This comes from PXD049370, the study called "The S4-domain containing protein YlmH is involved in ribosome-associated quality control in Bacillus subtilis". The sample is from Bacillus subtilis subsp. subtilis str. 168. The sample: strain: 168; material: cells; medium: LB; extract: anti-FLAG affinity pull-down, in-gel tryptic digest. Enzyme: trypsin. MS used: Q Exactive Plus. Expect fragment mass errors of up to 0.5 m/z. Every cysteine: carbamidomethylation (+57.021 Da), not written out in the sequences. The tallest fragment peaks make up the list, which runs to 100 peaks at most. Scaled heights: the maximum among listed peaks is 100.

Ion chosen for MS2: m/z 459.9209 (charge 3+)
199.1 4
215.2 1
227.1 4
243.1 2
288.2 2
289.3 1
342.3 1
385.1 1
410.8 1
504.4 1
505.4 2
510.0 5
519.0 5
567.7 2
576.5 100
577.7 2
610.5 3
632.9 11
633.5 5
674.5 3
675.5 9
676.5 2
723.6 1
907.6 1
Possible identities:
1. ILDEPSIGLHQR (99%)
Mods: none | Theoretical neutral mass: 1376.7412 Da | Error: -0.2 ppm | Share of listed intensity explained: 79% | Bond coverage: 5 of 11 | Protein: UvrABC system protein A (uvrA, O34863) | Protein's organism: Bacillus subtilis | Termini: one end was not made by the enzyme | Order taken from the database: P5-I7, G8-R12
Annotation: 199.1 -> a2; 227.1 -> b2; 342.3 -> b3; 510.0 -> y9-H2O++; 519.0 -> y9++; 576.5 -> y10++; 610.5 -> y5; 632.9 -> y11++; 907.6 -> y8